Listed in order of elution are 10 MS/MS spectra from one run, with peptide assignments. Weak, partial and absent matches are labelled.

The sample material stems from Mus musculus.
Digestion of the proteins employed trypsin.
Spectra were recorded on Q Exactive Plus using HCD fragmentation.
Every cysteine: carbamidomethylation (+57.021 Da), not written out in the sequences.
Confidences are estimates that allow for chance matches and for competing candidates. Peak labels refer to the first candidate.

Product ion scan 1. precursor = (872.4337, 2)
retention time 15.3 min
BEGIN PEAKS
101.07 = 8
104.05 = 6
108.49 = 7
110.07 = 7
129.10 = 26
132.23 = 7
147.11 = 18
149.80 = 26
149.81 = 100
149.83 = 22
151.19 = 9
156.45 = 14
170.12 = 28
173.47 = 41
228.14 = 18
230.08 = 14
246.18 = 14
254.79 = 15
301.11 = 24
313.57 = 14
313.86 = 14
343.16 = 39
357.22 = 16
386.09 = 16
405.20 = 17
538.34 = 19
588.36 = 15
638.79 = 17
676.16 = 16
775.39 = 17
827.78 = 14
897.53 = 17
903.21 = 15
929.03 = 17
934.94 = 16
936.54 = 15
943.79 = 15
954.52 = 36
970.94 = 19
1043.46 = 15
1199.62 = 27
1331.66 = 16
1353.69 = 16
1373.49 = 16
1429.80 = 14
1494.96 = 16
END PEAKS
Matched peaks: 147.11 [y1 +K] | 246.18 [y2 +V] | 588.36 [y4 +K[hydroxyisobutyryl]Q] | 897.53 [y7 +HTA] | 954.52 [y8 +G] | 1199.62 [y10 +NM] | 228.14 [b2 +IN] | 343.16 [b3 +D] | 129.10 [y1-H2O] | 357.22 [y3-NH3] | 936.54 [y8-H2O] | 301.11 [int. NDA] | 101.07 [Q immonium] | 104.05 [M immonium] | 110.07 [H immonium]
Peptide call: INDAMNMGHTAK[hydroxyisobutyryl]QVK, probability 90%

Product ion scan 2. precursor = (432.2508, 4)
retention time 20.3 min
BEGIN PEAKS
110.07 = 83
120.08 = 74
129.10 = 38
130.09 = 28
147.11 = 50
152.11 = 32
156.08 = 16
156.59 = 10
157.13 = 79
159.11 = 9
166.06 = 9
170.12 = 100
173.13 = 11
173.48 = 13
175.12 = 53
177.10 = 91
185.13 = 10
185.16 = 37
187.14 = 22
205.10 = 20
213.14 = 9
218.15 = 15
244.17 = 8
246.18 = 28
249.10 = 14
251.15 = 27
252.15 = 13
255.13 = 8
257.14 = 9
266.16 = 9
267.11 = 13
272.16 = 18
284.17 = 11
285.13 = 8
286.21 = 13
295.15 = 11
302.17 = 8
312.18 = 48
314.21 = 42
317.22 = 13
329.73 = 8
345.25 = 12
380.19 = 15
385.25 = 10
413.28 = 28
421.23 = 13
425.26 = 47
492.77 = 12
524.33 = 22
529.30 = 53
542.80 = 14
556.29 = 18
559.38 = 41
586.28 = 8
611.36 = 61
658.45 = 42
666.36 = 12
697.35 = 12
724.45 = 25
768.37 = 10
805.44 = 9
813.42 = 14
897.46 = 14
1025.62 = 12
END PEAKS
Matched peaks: 175.12 [y1 +R] | 312.18 [y2 +H] | 156.59 [y2^2+] | 425.26 [y3 +I] | 213.14 [y3^2+] | 524.33 [y4 +V] | 611.36 [y5 +S] | 724.45 [y6 +L] | 1025.62 [y8 +SK[hydroxyisobutyryl]] | 185.13 [b2 +AL] | 295.15 [y2-NH3] | 492.77 [b8-H2O^2+] | 157.13 [a2] | 380.19 [int. LEH] | 413.28 [int. LSVI] | 110.07 [H immonium]
Peptide call: ALEHLHSK[hydroxyisobutyryl]LSVIHR, probability 85%

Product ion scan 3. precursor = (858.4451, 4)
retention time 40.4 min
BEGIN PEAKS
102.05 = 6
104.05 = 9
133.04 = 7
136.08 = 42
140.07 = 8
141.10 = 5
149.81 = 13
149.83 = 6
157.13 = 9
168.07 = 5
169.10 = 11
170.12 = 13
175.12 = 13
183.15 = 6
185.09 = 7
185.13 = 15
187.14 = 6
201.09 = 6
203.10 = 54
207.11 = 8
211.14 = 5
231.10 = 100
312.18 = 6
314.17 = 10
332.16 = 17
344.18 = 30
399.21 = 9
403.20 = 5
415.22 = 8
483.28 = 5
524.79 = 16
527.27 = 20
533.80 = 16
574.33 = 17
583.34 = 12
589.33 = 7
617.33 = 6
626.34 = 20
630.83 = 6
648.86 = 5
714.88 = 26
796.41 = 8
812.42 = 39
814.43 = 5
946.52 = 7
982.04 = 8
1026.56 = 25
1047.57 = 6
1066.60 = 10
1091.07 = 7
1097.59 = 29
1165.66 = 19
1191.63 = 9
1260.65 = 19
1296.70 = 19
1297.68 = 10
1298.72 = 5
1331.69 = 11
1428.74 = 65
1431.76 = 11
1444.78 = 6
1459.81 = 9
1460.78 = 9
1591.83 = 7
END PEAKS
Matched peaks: 175.12 [y1 +R] | 312.18 [y2 +H] | 399.21 [y3 +S] | 527.27 [y4 +Q] | 626.34 [y5 +V] | 812.42 [y6 +W] | 1026.56 [y7 +K[hydroxyisobutyryl]] | 1097.59 [y8 +A] | 1260.65 [y9 +Y] | 630.83 [y9^2+] | 1331.69 [y10 +A] | 1428.74 [y11 +P] | 714.88 [y11^2+] | 1591.83 [y12 +Y] | 796.41 [y12^2+] | 231.10 [b2 +TE] | 344.18 [b3 +L] | 415.22 [b4 +A] | 203.10 [a2] | 141.10 [int. PA-CO] | 157.13 [int. LA-CO] | 169.10 [int. PA] | 183.15 [int. PI-CO] | 185.13 [int. LA] | 201.09 [int. AE] | 211.14 [int. PI] | 314.17 [int. ELA] | 332.16 [int. YPA] | 403.20 [int. PAYA] | 617.33 [int. PAYAK[hydroxyisobutyryl]] | 102.05 [E immonium] | 104.05 [M immonium] | 136.08 [Y immonium]
Peptide call: TELAEPIAIRPTSETVMYPAYAK[hydroxyisobutyryl]WVQSHR, probability 90%

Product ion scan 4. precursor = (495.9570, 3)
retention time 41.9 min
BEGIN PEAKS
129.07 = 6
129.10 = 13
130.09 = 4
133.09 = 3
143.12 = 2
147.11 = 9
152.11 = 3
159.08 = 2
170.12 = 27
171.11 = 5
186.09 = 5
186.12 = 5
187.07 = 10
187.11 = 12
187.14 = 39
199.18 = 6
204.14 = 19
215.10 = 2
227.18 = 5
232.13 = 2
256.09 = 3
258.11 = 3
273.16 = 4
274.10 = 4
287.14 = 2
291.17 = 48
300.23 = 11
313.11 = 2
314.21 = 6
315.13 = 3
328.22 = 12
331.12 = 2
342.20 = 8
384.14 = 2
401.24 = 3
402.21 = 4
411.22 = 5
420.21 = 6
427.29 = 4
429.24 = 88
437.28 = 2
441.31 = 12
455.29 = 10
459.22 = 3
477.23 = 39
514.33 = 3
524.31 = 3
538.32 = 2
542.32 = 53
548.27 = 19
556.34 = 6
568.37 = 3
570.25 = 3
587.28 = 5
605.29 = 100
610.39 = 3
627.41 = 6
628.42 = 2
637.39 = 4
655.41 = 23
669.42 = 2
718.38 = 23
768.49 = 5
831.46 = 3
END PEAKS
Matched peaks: 147.11 [y1 +K] | 204.14 [y2 +G] | 291.17 [y3 +S] | 420.21 [y4 +E] | 477.23 [y5 +G] | 548.27 [y6 +A] | 605.29 [y7 +G] | 718.38 [y8 +L] | 831.46 [y9 +L] | 215.10 [b2 +DV] | 429.24 [b3 +K[hydroxyisobutyryl]] | 542.32 [b4 +L] | 655.41 [b5 +L] | 768.49 [b6 +L] | 129.10 [y1-H2O] | 130.09 [y1-NH3] | 186.12 [y2-H2O] | 273.16 [y3-H2O] | 459.22 [y5-H2O] | 587.28 [y7-H2O] | 411.22 [b3-H2O] | 524.31 [b4-H2O] | 637.39 [b5-H2O] | 187.11 [a2] | 401.24 [a3] | 514.33 [a4] | 627.41 [a5] | 129.07 [int. GA] | 143.12 [int. LG-CO] | 159.08 [int. GE-CO] | 171.11 [int. LG] | 186.09 [int. GAG] | 187.07 [int. GE] | 199.18 [int. LL-CO] | 227.18 [int. LL] | 256.09 [int. GES-H2O] | 258.11 [int. AGE] | 274.10 [int. GES] | 300.23 [int. K[hydroxyisobutyryl]L-CO] | 314.21 [int. VK[hydroxyisobutyryl]] | 315.13 [int. GAGE] | 328.22 [int. K[hydroxyisobutyryl]L] | 331.12 [int. GESG] | 427.29 [int. VK[hydroxyisobutyryl]L]
Peptide call: DVK[hydroxyisobutyryl]LLLLGAGESGK, probability 90%

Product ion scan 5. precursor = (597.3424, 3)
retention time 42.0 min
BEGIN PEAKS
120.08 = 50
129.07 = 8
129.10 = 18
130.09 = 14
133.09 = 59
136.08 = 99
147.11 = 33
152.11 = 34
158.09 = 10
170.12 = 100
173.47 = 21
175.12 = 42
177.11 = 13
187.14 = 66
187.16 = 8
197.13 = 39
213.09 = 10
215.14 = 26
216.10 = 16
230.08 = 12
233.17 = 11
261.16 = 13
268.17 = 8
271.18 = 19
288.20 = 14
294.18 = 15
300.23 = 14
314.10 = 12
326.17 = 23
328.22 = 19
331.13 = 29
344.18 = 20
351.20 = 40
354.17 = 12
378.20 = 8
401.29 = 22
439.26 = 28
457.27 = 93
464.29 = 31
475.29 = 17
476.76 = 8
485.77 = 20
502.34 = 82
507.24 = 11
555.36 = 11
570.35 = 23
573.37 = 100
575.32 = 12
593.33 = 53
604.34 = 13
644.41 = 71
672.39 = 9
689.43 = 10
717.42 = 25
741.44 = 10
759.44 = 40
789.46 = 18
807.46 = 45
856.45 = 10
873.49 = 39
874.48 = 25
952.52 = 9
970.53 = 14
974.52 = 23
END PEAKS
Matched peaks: 175.12 [y1 +R] | 288.20 [y2 +L] | 401.29 [y3 +I] | 502.34 [y4 +T] | 573.37 [y5 +A] | 644.41 [y6 +A] | 759.44 [y7 +D] | 873.49 [y8 +N] | 974.52 [y9 +T] | 457.27 [b3 +LEK[hydroxyisobutyryl]] | 570.35 [b4 +L] | 717.42 [b5 +F] | 158.09 [y1-NH3] | 271.18 [y2-NH3] | 555.36 [y5-H2O] | 741.44 [y7-H2O] | 856.45 [y8-NH3] | 439.26 [b3-H2O] | 215.14 [a2] | 689.43 [a5] | 216.10 [int. TN] | 230.08 [int. ND] | 233.17 [int. LF-CO] | 261.16 [int. LF] | 300.23 [int. K[hydroxyisobutyryl]L-CO] | 328.22 [int. K[hydroxyisobutyryl]L] | 331.13 [int. TND] | 344.18 [int. EK[hydroxyisobutyryl]] | 475.29 [int. K[hydroxyisobutyryl]LF] | 604.34 [int. EK[hydroxyisobutyryl]LF] | 120.08 [F immonium]
Peptide call: LEK[hydroxyisobutyryl]LFVTNDAATILR, probability 90%

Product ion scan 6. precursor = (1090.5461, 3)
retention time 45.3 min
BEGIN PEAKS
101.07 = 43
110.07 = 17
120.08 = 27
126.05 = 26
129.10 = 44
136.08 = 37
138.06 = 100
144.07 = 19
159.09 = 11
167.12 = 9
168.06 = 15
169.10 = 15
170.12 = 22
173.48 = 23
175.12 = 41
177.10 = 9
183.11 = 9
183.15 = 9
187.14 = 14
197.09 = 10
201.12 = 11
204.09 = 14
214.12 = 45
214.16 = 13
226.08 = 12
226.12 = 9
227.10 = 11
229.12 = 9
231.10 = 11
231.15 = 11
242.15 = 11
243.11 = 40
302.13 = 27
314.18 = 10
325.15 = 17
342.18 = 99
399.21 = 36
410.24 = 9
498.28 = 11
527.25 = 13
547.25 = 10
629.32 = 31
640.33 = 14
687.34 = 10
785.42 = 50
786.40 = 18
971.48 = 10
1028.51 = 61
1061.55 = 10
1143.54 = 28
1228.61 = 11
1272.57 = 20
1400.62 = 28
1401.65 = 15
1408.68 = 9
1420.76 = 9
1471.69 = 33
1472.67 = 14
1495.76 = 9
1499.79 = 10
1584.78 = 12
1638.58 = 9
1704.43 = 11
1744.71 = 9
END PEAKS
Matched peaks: 175.12 [y1 +R] | 399.21 [y3 +SH] | 498.28 [y4 +V] | 629.32 [y5 +M] | 785.42 [y7 +GV] | 971.48 [y8 +W] | 1028.51 [y9 +G] | 1143.54 [y10 +N[Deamidated]] | 1272.57 [y11 +E] | 1400.62 [y12 +Q] | 1471.69 [y13 +A] | 1584.78 [y14 +L] | 214.12 [b2 +VN] | 342.18 [b3 +Q] | 197.09 [b2-NH3] | 325.15 [b3-NH3] | 314.18 [a3] | 183.11 [int. VT-H2O] | 201.12 [int. VT] | 214.16 [int. QI-CO] | 231.10 [int. TE] | 242.15 [int. QI] | 243.11 [int. NQ] | 302.13 [int. TEA] | 101.07 [Q immonium] | 110.07 [H immonium] | 159.09 [W immonium]
Peptide call: VNQIGSVTEAIQACK[hydroxyisobutyryl]LAQEN[Deamidated]GWGVMVSHR, probability 40%

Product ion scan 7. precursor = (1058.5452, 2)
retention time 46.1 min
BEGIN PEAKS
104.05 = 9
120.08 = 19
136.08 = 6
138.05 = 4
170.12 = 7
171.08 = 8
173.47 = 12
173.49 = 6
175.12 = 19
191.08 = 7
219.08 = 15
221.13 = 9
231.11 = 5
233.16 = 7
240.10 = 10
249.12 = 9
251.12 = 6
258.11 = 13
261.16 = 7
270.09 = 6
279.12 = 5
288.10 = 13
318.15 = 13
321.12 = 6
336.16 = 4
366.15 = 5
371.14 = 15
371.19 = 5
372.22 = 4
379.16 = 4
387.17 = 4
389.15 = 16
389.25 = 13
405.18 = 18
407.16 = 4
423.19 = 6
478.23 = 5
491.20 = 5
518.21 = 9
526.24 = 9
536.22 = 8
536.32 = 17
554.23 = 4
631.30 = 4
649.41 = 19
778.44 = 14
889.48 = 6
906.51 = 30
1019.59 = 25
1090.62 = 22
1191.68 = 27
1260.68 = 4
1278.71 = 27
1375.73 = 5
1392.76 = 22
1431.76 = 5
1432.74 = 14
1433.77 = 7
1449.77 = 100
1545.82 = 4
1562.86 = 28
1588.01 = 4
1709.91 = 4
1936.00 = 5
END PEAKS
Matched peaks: 175.12 [y1 +R] | 389.25 [y2 +K[hydroxyisobutyryl]] | 536.32 [y3 +F] | 649.41 [y4 +L] | 778.44 [y5 +E] | 906.51 [y6 +Q] | 1019.59 [y7 +I] | 1090.62 [y8 +A] | 1191.68 [y9 +T] | 1278.71 [y10 +S] | 1392.76 [y11 +N] | 1449.77 [y12 +G] | 1562.86 [y13 +I] | 219.08 [b2 +MS] | 407.16 [b4 +ST] | 554.23 [b5 +F] | 372.22 [y2-NH3] | 889.48 [y6-NH3] | 1260.68 [y10-H2O] | 1375.73 [y11-NH3] | 1431.76 [y12-H2O] | 1432.74 [y12-NH3] | 1545.82 [y13-NH3] | 288.10 [b3-H2O] | 389.15 [b4-H2O] | 536.22 [b5-H2O] | 191.08 [a2] | 379.16 [a4] | 526.24 [a5] | 221.13 [int. TF-CO] | 231.11 [int. TF-H2O] | 233.16 [int. FI-CO] | 240.10 [int. QE-H2O] | 249.12 [int. TF] | 258.11 [int. QE] | 261.16 [int. FI] | 318.15 [int. STF-H2O] | 336.16 [int. STF] | 371.19 [int. IQE] | 423.19 [int. SSTF] | 104.05 [M immonium] | 120.08 [F immonium]
Peptide call: MSSTFIGNSTAIQELFK[hydroxyisobutyryl]R, probability 90%

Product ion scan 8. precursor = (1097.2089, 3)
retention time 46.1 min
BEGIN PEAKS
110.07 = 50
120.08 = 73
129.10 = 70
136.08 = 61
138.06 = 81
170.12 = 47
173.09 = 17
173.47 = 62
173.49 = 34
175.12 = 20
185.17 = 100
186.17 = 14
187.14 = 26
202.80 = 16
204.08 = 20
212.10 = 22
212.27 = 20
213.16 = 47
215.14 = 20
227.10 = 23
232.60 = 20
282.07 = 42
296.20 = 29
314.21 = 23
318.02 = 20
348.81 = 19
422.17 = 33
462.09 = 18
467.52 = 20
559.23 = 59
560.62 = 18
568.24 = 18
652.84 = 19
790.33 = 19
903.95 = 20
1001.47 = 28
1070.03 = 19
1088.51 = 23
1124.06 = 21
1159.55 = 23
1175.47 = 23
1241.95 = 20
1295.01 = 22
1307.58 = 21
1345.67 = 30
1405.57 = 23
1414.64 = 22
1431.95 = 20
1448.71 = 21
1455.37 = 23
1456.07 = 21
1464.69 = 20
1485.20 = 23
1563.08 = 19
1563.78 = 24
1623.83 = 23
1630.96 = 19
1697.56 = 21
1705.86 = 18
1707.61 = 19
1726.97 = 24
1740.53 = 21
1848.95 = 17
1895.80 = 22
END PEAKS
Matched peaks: 422.17 [y3 +CDK] | 559.23 [y4 +H] | 1001.47 [y8] | 1088.51 [y9 +S] | 1159.55 [y10 +A] | 1464.69 [y13 +GTF] | 213.16 [b2 +VI] | 314.21 [b3 +T] | 129.10 [y1-H2O] | 296.20 [b3-H2O] | 185.17 [a2] | 110.07 [H immonium] | 120.08 [F immonium]
Peptide call: VITAFN[Deamidated]EGLNHLDSLK[Lactyl]GTFASLSELHCDK, probability 20% / VITAFNEGLN[Deamidated]HLDSLK[Lactyl]GTFASLSELHCDK, probability 20%

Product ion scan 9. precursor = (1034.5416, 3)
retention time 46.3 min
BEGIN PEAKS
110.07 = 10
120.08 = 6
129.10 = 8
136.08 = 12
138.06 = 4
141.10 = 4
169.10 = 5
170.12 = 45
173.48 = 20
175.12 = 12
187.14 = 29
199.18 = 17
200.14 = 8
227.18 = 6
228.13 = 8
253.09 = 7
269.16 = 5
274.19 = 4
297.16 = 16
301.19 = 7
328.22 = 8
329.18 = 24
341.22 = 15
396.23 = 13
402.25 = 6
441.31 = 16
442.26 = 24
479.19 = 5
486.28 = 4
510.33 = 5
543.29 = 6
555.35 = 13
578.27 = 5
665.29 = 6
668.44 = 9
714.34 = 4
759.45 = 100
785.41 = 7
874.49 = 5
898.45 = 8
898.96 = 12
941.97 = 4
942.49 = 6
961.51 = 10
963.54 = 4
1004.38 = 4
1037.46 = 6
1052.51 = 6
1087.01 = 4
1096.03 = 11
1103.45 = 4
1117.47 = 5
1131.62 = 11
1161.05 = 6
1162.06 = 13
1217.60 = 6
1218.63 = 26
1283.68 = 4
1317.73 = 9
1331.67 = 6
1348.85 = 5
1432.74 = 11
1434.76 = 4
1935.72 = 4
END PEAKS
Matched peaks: 175.12 [y1 +R] | 274.19 [y2 +V] | 402.25 [y3 +Q] | 759.45 [y6 +PFL] | 874.49 [y7 +D] | 961.51 [y8 +S] | 1131.62 [y10 +GI] | 1317.73 [y12 +VS] | 1432.74 [y13 +D] | 785.41 [y14^2+ +H] | 898.45 [y16^2+ +PE] | 941.97 [y17^2+ +S] | 1161.05 [y21^2+] | 1217.60 [y22^2+ +I] | 227.18 [b2 +IL] | 441.31 [b3 +K[hydroxyisobutyryl]] | 555.35 [b4 +N] | 668.44 [b5 +L] | 942.49 [b16^2+] | 1087.01 [y20-NH3^2+] | 199.18 [a2] | 200.14 [int. NL-CO] | 228.13 [int. NL] | 253.09 [int. HD] | 301.19 [int. K[hydroxyisobutyryl]N-CO] | 328.22 [int. LK[hydroxyisobutyryl]] | 329.18 [int. K[hydroxyisobutyryl]N] | 341.22 [int. NLI] | 479.19 [int. PEHD] | 665.29 [int. PEHDVS] | 110.07 [H immonium] | 120.08 [F immonium] | 136.08 [Y immonium] | 898.96 [y16^2+ iso1]
Peptide call: ILK[hydroxyisobutyryl]NLIMSGYSPEHDVSGISDPFLQVR, probability 90%

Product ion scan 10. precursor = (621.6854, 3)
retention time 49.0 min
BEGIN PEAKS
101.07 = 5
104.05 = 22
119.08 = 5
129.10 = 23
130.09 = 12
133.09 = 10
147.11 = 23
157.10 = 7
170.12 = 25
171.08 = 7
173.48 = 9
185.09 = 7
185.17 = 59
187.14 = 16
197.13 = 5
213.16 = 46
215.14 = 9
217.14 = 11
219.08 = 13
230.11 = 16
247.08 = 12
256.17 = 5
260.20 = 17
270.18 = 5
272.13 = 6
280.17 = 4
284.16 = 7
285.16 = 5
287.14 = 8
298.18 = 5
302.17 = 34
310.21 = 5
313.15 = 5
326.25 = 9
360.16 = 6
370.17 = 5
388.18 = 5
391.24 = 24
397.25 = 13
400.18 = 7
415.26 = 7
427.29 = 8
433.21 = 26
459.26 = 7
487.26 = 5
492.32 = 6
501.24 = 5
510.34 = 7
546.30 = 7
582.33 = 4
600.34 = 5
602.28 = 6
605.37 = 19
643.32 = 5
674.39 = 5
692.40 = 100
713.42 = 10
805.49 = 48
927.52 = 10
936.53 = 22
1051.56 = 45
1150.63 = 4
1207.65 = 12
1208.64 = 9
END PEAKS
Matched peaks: 147.11 [y1 +K] | 260.20 [y2 +L] | 391.24 [y3 +M] | 605.37 [y4 +K[hydroxyisobutyryl]] | 692.40 [y5 +S] | 805.49 [y6 +I] | 936.53 [y7 +M] | 1051.56 [y8 +D] | 1150.63 [y9 +V] | 1207.65 [y10 +G] | 213.16 [b2 +VL] | 326.25 [b3 +L] | 427.29 [b4 +T] | 713.42 [b7 +TQG] | 927.52 [b9 +VD] | 129.10 [y1-H2O] | 130.09 [y1-NH3] | 674.39 [y5-H2O] | 185.17 [a2] | 157.10 [int. GV] | 187.14 [int. LT-CO] | 197.13 [int. LT-H2O] | 215.14 [int. LT] | 219.08 [int. DM-CO] | 230.11 [int. TQ] | 247.08 [int. DM] | 272.13 [int. GVD] | 284.16 [int. SK[hydroxyisobutyryl]-H2O] | 285.16 [int. QGV] | 287.14 [int. TQG] | 302.17 [int. SK[hydroxyisobutyryl]] | 360.16 [int. DMI] | 388.18 [int. TTQG] | 397.25 [int. ISK[hydroxyisobutyryl]-H2O] | 400.18 [int. QGVD] | 415.26 [int. ISK[hydroxyisobutyryl]] | 433.21 [int. SK[hydroxyisobutyryl]M] | 459.26 [int. K[hydroxyisobutyryl]ML] | 546.30 [int. MISK[hydroxyisobutyryl]] | 101.07 [Q immonium] | 104.05 [M immonium]
Peptide call: VLLTTQGVDMISK[hydroxyisobutyryl]MLK, probability 90%